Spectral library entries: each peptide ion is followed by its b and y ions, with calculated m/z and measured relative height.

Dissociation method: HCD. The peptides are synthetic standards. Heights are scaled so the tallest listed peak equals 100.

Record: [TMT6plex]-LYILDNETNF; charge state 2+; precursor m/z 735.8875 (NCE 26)
166.086	8	y(1)
280.129	29	y(2)
343.254	8	b(1)
381.177	9	y(3)
506.318	22	b(2)
619.402	78	b(3)
732.486	100	b(4)
847.513	80	b(5)
961.556	48	b(6)
1090.598	75	b(7)
1191.646	51	b(8)

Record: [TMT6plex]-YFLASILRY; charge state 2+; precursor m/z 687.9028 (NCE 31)
182.081	5	y(1)
338.182	7	y(2)
393.234	60	b(1)
451.266	6	y(3)
540.302	38	b(2)
564.350	5	y(4)
597.366	100	b(8) 2+
651.382	16	y(5)
653.386	37	b(3)
722.420	31	y(6)
724.423	43	b(4)
811.455	83	b(5)
835.504	37	y(7)
924.539	51	b(6)
982.572	93	y(8)
1037.623	29	b(7)

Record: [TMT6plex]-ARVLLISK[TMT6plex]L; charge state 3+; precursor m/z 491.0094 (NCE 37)
132.102	4	y(1)
229.158	24	b(2) 2+
278.692	7	b(3) 2+
301.207	1	b(1)
335.234	18	b(4) 2+
391.776	26	b(5) 2+
448.318	15	b(6) 2+
457.308	4	b(2)
489.360	26	y(2)
491.834	10	b(7) 2+
556.377	4	b(3)
576.392	100	y(3)
585.910	2	y(8) 2+
669.461	6	b(4)
670.463	3	b(8) 2+
689.476	47	y(4)
782.545	12	b(5)
802.560	15	y(5)
895.629	8	b(6)
915.644	6	y(6)
982.661	6	b(7)
1014.712	2	y(7)

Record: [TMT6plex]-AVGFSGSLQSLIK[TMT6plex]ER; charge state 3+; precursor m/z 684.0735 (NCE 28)
175.119	84	y(1)
301.207	52	b(1)
304.162	6	y(2)
331.213	5	y(3) 2+
400.276	31	b(2)
444.297	6	y(5) 2+
457.297	10	b(3)
487.813	12	y(6) 2+
551.843	12	y(7) 2+
604.366	16	b(4)
608.385	14	y(8) 2+
651.901	10	y(9) 2+
661.419	18	y(3)
680.411	16	y(10) 2+
691.398	11	b(5)
723.927	26	y(11) 2+
748.419	10	b(6)
774.503	14	y(4)
797.462	10	y(12) 2+
825.972	46	y(13) 2+
835.451	28	b(7)
875.507	40	y(14) 2+
938.551	56	b(14) 2+
948.535	100	b(8)
974.620	12	y(6)
1076.594	6	b(9)
1102.678	11	y(7)

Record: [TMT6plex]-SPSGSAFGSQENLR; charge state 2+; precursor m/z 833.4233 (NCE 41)
175.119	85	y(1)
288.203	25	y(2)
317.202	100	b(1)
402.246	44	y(3)
414.255	2	b(2)
501.287	10	b(3)
531.289	10	y(4)
558.308	13	b(4)
645.341	41	b(5)
659.347	9	y(5)
716.378	66	b(6)
746.379	8	y(6)
803.401	24	y(7)
863.446	24	b(7)
920.468	17	b(8)
950.469	19	y(8)
1007.500	14	b(9)
1021.506	13	y(9)
1108.538	10	y(10)
1135.558	7	b(10)
1165.560	15	y(11)
1252.592	19	y(12)
1264.601	4	b(11)
1349.644	49	y(13)
1378.644	2	b(12)

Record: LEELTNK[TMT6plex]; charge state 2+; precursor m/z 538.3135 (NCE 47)
243.134	100	b(2)
372.177	14	b(3)
376.276	62	y(1)
490.319	62	y(2)
591.366	69	y(3)
704.450	16	y(4)
833.493	6	y(5)

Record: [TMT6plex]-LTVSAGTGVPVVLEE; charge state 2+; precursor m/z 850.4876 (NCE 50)
148.060	13	y(1)
277.103	2	y(2)
343.254	79	b(1)
444.302	100	b(2)
543.370	65	b(3)
630.402	82	b(4)
701.440	35	b(5)
758.461	43	b(6)
859.509	27	b(7)
916.530	47	b(8)
1015.599	9	b(9)

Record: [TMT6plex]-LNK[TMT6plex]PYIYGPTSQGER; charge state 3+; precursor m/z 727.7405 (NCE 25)
175.119	26	y(1)
343.254	13	b(1)
387.691	5	y(7) 2+
407.781	62	b(3) 2+
456.308	4	b(4) 2+
457.297	7	b(2)
537.839	42	b(5) 2+
576.274	5	y(5)
594.381	100	b(6) 2+
675.913	67	b(7) 2+
704.424	47	b(8) 2+
774.374	24	y(7)
803.474	13	b(10) 2+
814.555	6	b(3)
831.396	45	y(8)
846.990	6	b(11) 2+
862.962	11	y(13) 2+
911.019	11	b(12) 2+
919.984	24	y(14) 2+
939.530	7	b(13) 2+
994.459	52	y(9)
1004.051	39	b(14) 2+
1187.755	4	b(6)
1367.659	21	y(12)

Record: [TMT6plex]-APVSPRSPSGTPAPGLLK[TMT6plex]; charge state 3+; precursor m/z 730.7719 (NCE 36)
301.207	60	b(1)
376.276	49	y(1)
378.763	26	y(5) 2+
419.261	14	b(6) 2+
462.777	6	b(7) 2+
489.360	25	y(2)
497.328	8	b(3)
583.330	3	b(10) 2+
584.361	18	b(4)
585.358	3	y(10) 2+
602.444	8	y(3)
633.854	15	b(11) 2+
659.465	15	y(4)
677.401	3	y(12) 2+
717.899	26	b(13) 2+
756.518	66	y(5)
794.936	12	b(15) 2+
803.978	8	y(14) 2+
827.555	8	y(6)
847.494	6	y(15) 2+
851.478	17	b(16) 2+
897.028	5	y(16) 2+
908.020	11	b(17) 2+
924.608	26	y(7)
945.554	100	y(17) 2+
1266.762	12	y(11)
1353.794	5	y(12)
1434.790	12	b(13)

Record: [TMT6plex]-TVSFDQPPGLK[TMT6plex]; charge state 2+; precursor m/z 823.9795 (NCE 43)
331.218	100	b(1)
370.747	4	y(5) 2+
376.276	62	y(1)
430.286	50	b(2)
489.360	11	y(2)
517.318	44	b(3)
546.381	27	y(3)
643.434	80	y(4)
664.387	13	b(4)
740.487	79	y(5)
779.414	90	b(5)
868.545	3	y(6)
907.472	24	b(6)
983.572	2	y(7)
1004.525	3	b(7)
1130.641	1	y(8)
1158.599	1	b(9)
1217.673	1	y(9)